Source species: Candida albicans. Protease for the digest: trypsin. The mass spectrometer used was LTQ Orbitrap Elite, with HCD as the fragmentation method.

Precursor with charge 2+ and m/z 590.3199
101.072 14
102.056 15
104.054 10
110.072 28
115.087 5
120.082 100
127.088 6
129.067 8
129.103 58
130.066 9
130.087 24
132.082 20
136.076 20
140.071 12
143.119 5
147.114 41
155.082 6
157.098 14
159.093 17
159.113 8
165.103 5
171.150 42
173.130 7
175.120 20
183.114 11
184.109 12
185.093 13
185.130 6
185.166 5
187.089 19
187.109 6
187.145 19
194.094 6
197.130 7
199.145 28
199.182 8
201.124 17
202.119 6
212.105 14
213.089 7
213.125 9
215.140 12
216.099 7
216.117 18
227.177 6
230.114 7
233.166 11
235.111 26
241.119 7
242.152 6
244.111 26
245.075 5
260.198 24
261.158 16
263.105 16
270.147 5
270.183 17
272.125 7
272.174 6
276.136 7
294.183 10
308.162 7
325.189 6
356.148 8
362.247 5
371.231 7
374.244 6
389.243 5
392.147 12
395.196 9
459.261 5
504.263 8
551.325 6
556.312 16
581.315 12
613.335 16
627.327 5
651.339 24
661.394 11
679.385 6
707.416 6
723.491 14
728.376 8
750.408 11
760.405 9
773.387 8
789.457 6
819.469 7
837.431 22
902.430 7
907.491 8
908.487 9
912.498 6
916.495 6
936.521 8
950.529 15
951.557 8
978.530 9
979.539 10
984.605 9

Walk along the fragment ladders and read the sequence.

A precursor at m/z 590.3199 with charge 2+ means a neutral mass of 1178.625 Da.

Here is the y series, read from the C-terminus and starting from water plus a proton (19.018):
y1 147.114: +128.096 = K
y2 260.198: +113.084 = L/I
y3 389.243: +129.045 = E
y4 504.263: +115.020 = D
y5 651.339: +147.076 = F
y6 750.408: +99.069 = V
y7 837.431: +87.023 = S
y8 950.529: +113.098 = L/I
Gap from the last y ion to MH+: 229.10 = a gap consistent with Q + T

Reading, N- to C-terminus: {229.10}LSVFDELK (unresolved stretches are given as masses). L is written for L/I.

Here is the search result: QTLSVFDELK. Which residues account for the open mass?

Gap 229.10 -> QT (229.106)
The whole peptide comes to 1178.618 Da, against 1178.625 measured.

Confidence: confident
Assigned peaks: 101.072: a1; 102.056: immonium E; 120.082: immonium F; 129.103: y1-H2O; 130.087: y1-NH3; 147.114: y1; 202.119: a2; 212.105: b2-H2O; 213.089: b2-NH3; 230.114: b2; 260.198: y2; 325.189: b3-H2O; 371.231: y3-H2O; 389.243: y3; 392.147: int FDE; 504.263: y4; 581.315: p-H2O^2; 651.339: y5; 750.408: y6; 773.387: b7-H2O; 837.431: y7; 902.430: b8-H2O; 950.529: y8